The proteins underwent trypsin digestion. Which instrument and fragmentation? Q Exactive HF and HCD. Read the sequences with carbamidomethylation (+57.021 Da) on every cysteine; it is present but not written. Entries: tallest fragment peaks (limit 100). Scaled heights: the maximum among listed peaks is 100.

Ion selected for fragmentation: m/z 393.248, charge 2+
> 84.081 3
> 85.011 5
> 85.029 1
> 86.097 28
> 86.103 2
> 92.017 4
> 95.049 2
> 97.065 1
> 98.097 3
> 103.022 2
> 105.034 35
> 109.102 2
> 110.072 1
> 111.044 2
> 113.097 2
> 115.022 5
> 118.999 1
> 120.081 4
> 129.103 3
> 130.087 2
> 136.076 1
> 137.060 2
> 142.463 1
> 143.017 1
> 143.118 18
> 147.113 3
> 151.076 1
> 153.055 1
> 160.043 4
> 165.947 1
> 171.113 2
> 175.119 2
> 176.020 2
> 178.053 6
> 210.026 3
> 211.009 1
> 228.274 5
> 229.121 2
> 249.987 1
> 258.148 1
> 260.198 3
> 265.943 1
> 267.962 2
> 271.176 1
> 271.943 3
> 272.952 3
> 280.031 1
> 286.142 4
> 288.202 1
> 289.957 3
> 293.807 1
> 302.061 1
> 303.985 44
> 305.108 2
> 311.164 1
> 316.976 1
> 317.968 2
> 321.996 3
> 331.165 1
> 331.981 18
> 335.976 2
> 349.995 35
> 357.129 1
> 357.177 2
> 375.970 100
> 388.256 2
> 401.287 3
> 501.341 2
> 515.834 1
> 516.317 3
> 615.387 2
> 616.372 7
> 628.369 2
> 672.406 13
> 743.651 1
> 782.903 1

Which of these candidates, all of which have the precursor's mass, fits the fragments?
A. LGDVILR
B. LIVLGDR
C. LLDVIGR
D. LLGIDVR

Option A. Number of matched b and y ions: 7 for A, 2 for B, 2 for C and 2 for D.

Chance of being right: 0.95
Matched peaks:
ion	m/z
y1	175.119
y2	288.202
y3	401.287
y5	615.387
y6	672.406
b2	171.113
b3	286.142
y2-NH3	271.176
a2	143.118
a3	258.148
immonium L/I	86.097